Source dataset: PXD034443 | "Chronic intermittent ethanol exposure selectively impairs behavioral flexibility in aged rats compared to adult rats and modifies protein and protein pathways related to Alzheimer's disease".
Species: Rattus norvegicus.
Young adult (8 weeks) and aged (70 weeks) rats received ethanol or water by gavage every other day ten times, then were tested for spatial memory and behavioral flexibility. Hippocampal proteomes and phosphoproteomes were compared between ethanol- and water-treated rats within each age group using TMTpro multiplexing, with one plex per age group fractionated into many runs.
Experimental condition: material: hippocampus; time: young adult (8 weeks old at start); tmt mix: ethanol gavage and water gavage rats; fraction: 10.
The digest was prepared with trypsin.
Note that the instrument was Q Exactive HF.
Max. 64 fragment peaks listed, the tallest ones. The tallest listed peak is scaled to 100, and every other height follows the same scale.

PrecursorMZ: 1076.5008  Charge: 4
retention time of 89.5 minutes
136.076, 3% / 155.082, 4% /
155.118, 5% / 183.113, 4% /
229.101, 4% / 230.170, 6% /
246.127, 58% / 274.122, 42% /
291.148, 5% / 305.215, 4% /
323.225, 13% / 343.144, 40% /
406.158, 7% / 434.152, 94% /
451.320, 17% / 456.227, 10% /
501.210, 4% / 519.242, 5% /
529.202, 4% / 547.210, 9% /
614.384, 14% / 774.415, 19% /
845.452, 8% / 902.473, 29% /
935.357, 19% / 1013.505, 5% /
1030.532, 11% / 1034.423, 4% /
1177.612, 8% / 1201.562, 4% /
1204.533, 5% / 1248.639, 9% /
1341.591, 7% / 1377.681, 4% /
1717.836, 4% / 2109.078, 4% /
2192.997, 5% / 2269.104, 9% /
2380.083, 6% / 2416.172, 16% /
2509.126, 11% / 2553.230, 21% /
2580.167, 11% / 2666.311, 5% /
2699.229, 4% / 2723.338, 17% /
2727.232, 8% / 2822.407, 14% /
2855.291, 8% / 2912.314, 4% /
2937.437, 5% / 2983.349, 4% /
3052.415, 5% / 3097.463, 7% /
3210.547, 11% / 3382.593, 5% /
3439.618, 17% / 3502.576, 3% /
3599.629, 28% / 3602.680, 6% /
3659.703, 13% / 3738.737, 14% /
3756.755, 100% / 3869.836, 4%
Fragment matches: y1 +K(+304.21) (451.320), y2 +Y (614.384), y3 +C(+57.02) (774.415), y4 +A (845.452), y5 +G (902.473), y6 +Q (1030.532), y7 +F (1177.612), y8 +A (1248.639), y9 +E (1377.681), y12 +PGW (1717.836), y6-NH3 (1013.505), y18-NH3 2+ (1201.562), Imm-Y (136.076), cleaved tag (305.215)
Best hit: (+304.21)-C(+57.02)LC(+57.02)LPGYGGDLC(+57.02)DVGLHFC(+57.02)SPGWEAFQGAC(+57.02)YK(+304.21)
Est. probability: 90%
Modified residues: a TMTpro tag on the N-terminus, carbamidomethylation on C1, carbamidomethylation on C3, carbamidomethylation on C12, carbamidomethylation on C19, carbamidomethylation on C30 and a TMTpro tag on K32 | Elemental formula: C178[13C]14H282N44[15N]4O54S5 | Monoisotopic mass: 4301.9751 Da | Mass error: -0.2 ppm | Intensity explained: 16% | Backbone bonds with an ion: 10 of 31 | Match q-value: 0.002 | Organism: Rattus norvegicus